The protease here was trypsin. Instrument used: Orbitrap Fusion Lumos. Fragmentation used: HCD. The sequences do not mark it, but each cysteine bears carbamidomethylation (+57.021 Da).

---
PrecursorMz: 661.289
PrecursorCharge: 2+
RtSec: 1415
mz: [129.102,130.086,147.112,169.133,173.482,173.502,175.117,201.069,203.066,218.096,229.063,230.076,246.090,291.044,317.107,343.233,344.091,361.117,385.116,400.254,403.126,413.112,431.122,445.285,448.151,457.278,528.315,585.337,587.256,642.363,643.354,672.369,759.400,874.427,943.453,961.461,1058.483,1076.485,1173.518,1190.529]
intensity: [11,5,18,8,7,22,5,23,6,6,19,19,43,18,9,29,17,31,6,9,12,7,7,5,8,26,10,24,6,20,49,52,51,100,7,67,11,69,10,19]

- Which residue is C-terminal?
  Lysine (K)

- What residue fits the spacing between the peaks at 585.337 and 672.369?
  The two peaks differ by 87.032; this matches serine (S), residue mass 87.032.

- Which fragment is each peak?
  y10 at 874.427, y12 at 1076.485, y11 at 961.461, y8 at 672.369, y9 at 759.400, b2 at 246.090, b3 at 361.117, y3 at 343.233, y5 at 457.278, y7 at 585.337, ND internal at 230.076, y13 at 1190.529, b2-NH3 at 229.063, y1 at 147.112, b3-NH3 at 344.091, y1-H2O at 129.102, y12-H2O at 1058.483, y6 at 528.315, y4 at 400.254, NDS internal at 317.107, b4 at 448.151, y11-H2O at 943.453, b4-NH3 at 431.122, a2 at 218.096, DS internal at 203.066, y13-NH3++ at 587.256, y1-NH3 at 130.086

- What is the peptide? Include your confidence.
  1) MNDSN(+0.98)SSGAGGPVK [0.99]